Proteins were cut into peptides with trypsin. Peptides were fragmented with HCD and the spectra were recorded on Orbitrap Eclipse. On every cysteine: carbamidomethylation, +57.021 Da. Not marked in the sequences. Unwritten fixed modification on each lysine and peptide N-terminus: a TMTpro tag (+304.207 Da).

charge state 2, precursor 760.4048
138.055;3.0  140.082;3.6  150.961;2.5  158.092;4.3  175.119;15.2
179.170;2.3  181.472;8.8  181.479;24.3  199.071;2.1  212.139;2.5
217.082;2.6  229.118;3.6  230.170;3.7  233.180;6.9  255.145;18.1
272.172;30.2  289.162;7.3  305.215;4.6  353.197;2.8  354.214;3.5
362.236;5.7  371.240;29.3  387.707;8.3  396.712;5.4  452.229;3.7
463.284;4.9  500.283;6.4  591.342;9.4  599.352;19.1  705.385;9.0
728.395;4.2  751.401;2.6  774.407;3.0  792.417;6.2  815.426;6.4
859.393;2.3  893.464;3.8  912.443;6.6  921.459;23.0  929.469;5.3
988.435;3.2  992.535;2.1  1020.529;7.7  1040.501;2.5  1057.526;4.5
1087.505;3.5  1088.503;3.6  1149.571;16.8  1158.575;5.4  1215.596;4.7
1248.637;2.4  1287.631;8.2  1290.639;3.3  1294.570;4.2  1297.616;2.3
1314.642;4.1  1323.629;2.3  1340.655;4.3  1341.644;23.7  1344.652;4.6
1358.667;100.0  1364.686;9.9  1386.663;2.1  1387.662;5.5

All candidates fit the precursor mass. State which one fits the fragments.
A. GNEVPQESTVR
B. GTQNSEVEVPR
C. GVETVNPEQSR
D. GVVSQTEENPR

Answer: B
Series b and y, matched ions: 3 for A, 19 for B, 3 for C and 5 for D.

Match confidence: 99%
Labelled peaks: 158.092 [y1-NH3]; 175.119 [y1]; 199.071 [SE-H2O internal]; 217.082 [SE internal]; 229.118 [EV internal]; 255.145 [y2-NH3]; 272.172 [y2]; 305.215 [intact tag]; 354.214 [y3-NH3]; 362.236 [b1]; 371.240 [y3]; 463.284 [b2]; 500.283 [y4]; 591.342 [b3]; 599.352 [y5]; 705.385 [b4]; 728.395 [y6]; 751.401 [prec-H2O 2+]; 774.407 [b5-H2O]; 792.417 [b5]; 815.426 [y7]; 893.464 [a6]; 912.443 [y8-NH3]; 921.459 [b6]; 929.469 [y8]; 992.535 [a7]; 1020.529 [b7]; 1040.501 [y9-NH3]; 1057.526 [y9]; 1149.571 [b8]; 1158.575 [y10]; 1248.637 [b9]